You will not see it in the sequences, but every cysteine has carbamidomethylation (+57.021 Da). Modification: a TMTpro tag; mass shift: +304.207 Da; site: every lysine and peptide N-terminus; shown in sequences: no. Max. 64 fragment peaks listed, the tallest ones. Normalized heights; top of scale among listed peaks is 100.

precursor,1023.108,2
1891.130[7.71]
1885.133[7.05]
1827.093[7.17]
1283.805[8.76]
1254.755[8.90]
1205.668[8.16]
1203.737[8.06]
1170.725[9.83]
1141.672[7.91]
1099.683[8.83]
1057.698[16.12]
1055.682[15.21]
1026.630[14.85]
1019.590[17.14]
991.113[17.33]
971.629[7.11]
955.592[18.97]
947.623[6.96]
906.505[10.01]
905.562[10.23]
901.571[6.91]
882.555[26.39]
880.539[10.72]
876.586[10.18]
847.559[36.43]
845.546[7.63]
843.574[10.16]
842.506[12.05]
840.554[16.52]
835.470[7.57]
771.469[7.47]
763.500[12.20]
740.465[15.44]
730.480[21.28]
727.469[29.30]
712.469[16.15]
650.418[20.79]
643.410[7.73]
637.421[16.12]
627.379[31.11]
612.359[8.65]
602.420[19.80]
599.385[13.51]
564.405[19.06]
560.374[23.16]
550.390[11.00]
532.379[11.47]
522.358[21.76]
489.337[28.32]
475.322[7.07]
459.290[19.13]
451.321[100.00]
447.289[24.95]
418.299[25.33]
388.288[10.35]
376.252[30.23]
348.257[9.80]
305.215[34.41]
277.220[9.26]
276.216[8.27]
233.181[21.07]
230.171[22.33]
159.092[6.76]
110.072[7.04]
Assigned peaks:
451.321: y1+
305.215: whole tag
376.252: b1+
727.469: y3+
447.289: b2+
560.374: b3+
564.405: y2+
955.592: b7-CH4SO+
991.113: parent-CH4SO++
1019.590: b7+
840.554: y4+
1026.630: y5+
842.506: b6-CH4SO+
532.379: a3+
906.505: b6+
348.257: a1+
1254.755: b9-CH4SO+
1205.668: b8+
1141.672: b8-CH4SO+
643.410: b4-CH4SO+
835.470: b5+
771.469: b5-CH4SO+
159.092: immonium W
Best hit: AAIM[Oxidation]QALWLYIK (confidence 0.99)
Calculated monoisotopic mass: 2044.2040 Da
Backbone bonds with an ion: 10 of 11
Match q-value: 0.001
Protein: SWI/SNF-related matrix-associated actin-dependent regulator of chromatin subfamily D member 2 (SMARCD2, Q92925)
Protein positions: 329-340
Order taken from the database: M4-Q5

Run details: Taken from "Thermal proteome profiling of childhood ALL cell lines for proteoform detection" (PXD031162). The sample is from Homo sapiens. Experimental condition: material: cells; health: childhood B cell precursor acute lymphoblastic leukemia; extract: soluble protein after heat treatment; fraction: 56. The digestion used trypsin. Acquisition details: instrument Q Exactive HF, fragmentation HCD.